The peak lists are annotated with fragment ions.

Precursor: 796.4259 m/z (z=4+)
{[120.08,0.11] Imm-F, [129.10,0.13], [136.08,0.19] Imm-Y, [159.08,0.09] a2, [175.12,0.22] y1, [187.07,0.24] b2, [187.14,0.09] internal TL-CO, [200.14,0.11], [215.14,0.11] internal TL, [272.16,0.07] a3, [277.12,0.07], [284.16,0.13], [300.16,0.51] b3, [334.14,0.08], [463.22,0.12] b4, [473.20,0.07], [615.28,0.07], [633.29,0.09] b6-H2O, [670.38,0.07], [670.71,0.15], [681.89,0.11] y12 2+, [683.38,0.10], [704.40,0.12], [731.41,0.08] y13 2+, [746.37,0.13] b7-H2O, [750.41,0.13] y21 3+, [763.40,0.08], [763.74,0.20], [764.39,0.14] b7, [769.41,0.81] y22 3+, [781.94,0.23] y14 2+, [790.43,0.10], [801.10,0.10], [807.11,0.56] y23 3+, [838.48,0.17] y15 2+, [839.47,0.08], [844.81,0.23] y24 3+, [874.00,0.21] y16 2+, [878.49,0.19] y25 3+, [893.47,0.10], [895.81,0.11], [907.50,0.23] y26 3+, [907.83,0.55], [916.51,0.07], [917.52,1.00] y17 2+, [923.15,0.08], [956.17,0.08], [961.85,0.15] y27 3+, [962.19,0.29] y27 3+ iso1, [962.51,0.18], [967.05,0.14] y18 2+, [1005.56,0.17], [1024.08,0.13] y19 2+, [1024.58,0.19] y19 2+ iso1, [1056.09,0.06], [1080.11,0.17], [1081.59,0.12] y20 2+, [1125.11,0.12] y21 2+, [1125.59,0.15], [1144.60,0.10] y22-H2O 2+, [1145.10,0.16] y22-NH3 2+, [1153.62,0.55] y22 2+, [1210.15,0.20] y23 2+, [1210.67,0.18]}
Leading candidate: DALYSTLLGSDNVSALTVASFVGRDLVSRR
How sure: 99%
Molecular formula: C138H228N40O46 | Error: +0.4 ppm | Explained intensity: 70% | Bond coverage: 18 of 29 | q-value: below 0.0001 | Precursor neutral mass: 3181.674 Da

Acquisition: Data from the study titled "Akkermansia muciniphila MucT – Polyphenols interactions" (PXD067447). This one is from Akkermansia muciniphila ATCC BAA-835. Enzyme used for proteolysis: trypsin. Fragmentation by HCD; spectra measured on Orbitrap Exploris 480.